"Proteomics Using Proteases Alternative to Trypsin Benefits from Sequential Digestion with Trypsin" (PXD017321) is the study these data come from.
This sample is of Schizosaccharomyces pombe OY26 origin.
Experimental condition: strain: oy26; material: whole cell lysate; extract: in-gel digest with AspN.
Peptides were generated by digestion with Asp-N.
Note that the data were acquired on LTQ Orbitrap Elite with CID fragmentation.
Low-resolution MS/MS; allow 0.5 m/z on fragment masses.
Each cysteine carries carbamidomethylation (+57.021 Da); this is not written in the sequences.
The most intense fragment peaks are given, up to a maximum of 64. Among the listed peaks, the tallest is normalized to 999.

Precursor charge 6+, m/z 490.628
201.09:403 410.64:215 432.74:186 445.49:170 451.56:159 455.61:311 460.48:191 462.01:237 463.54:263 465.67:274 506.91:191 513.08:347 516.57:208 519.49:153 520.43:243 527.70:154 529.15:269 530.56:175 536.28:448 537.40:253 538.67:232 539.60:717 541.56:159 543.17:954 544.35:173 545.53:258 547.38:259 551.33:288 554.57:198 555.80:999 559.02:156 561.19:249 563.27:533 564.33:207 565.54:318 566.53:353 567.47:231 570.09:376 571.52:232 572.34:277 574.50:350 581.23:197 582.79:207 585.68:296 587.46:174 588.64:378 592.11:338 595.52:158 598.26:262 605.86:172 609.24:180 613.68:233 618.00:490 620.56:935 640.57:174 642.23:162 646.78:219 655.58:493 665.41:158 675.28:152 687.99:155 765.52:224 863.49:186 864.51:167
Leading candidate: DIDKEVAKLLQLKNLKLGGSEVSGKKK
Chance of being right: 90%
Competing matches: none found
Elemental formula: C130H232N36O40
Monoisotopic mass: 2937.7227 Da
Bond coverage: 3 of 26
Source protein: Histidine--tRNA ligase, mitochondrial (hts1, O43011)
Neutral mass: 2937.724 Da
Peak assignments:
201.09 403 a2
410.64 215 unassigned
432.74 186 unassigned
445.49 170 unassigned
451.56 159 unassigned
455.61 311 unassigned
460.48 191 y4 or y9++
462.01 237 unassigned
463.54 263 unassigned
465.67 274 unassigned
506.91 191 b9++
513.08 347 unassigned
516.57 208 unassigned
519.49 153 unassigned
520.43 243 unassigned
527.70 154 unassigned
529.15 269 unassigned
530.56 175 unassigned
536.28 448 unassigned
537.40 253 unassigned
538.67 232 unassigned
539.60 717 unassigned
541.56 159 unassigned
543.17 954 unassigned
544.35 173 unassigned
545.53 258 y11++
547.38 259 y5
551.33 288 unassigned
554.57 198 unassigned
555.80 999 unassigned
559.02 156 unassigned
561.19 249 unassigned
563.27 533 unassigned
564.33 207 unassigned
565.54 318 unassigned
566.53 353 unassigned
567.47 231 unassigned
570.09 376 unassigned
571.52 232 unassigned
572.34 277 unassigned
574.50 350 unassigned
581.23 197 unassigned
582.79 207 unassigned
585.68 296 unassigned
587.46 174 unassigned
588.64 378 unassigned
592.11 338 unassigned
595.52 158 unassigned
598.26 262 unassigned
605.86 172 unassigned
609.24 180 unassigned
613.68 233 unassigned
618.00 490 unassigned
620.56 935 unassigned
640.57 174 unassigned
642.23 162 unassigned
646.78 219 unassigned
655.58 493 unassigned
665.41 158 unassigned
675.28 152 unassigned
687.99 155 unassigned
765.52 224 unassigned
863.49 186 unassigned
864.51 167 unassigned